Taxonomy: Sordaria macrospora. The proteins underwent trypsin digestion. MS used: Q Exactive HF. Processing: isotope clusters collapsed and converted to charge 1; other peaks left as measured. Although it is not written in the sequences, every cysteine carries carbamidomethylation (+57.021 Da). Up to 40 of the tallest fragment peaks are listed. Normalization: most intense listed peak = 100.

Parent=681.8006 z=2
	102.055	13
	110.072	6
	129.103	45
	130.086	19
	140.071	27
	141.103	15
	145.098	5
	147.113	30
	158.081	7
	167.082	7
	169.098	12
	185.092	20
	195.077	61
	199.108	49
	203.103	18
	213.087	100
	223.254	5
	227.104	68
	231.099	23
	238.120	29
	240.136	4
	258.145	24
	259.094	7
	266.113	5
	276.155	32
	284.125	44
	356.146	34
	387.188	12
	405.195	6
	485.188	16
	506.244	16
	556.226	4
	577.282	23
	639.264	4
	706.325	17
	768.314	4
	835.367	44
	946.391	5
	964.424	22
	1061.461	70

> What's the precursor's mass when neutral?
Result 1361.587 Da; calc: (m/z − 1.00728) × 2.

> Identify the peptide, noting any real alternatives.
1. ETAPEEEATEEK: 0.99

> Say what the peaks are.
a1 102.055
y1-H2O 129.103
y1-NH3 130.086
internal AP-CO 141.103
y1 147.113
internal AP 169.098
internal PE-CO 199.108
a2 203.103
b2-H2O 213.087
internal PE 227.104
b2 231.099
y2-H2O 258.145
internal EE 259.094
y2 276.155
b3-H2O 284.125
internal PEE 356.146
y3-H2O 387.188
y3 405.195
internal PEEE 485.188
y4 506.244
internal PEEEA 556.226
y5 577.282
b6-H2O 639.264
y6 706.325
y7 835.367
y8-H2O 946.391
y9 1061.461

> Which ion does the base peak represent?
The ion observed at m/z 213.087 is b2-H2O. It represents the first 2 residues (ET), charge 1+ after loss of water.

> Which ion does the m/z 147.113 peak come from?
mz=147.113; ion=y1; description=the last residue (K), charge 1+

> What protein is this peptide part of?
AMP-activated protein kinase glycogen-binding domain-containing protein (SMACR_07073, A0A8S8ZLW7), residues 501 to 512.